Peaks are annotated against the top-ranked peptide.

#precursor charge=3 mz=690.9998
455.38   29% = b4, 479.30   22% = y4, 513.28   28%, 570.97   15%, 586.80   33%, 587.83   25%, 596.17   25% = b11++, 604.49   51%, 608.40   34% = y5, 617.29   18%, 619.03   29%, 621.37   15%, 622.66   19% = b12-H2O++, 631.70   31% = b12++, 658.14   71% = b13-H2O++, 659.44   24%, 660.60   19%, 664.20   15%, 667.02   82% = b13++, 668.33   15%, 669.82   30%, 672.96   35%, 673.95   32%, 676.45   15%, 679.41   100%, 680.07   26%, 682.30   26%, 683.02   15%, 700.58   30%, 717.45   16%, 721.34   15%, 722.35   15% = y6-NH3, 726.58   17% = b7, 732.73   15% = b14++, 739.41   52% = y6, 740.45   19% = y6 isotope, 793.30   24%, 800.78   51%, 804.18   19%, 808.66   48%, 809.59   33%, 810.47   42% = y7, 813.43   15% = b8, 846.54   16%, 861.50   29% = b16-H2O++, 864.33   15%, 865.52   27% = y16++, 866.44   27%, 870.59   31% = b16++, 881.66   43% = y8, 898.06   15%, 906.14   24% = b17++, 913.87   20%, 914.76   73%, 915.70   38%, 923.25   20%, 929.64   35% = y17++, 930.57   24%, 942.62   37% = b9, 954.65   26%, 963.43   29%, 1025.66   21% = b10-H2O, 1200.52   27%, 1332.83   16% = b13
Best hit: VNQIGTLSETFAAMEM[Oxidation]ANK
Conf.: 0.95
Modifications: oxidation on M16; Chemical formula: C87H143N23O31S2; Calculated mass: 2069.9762 Da; Precursor error: +0.7 ppm; Backbone bonds with an ion: 13 of 18; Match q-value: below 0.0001; Observed mass: 2069.978 Da

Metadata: Organisms in this study: Bathymodiolus thermophilus and Bathymodiolus azoricus. Conditions of this sample: material: gill tissue. Enzymatic digestion was performed using trypsin. Fragment masses are of low resolution, good to about 0.5 m/z.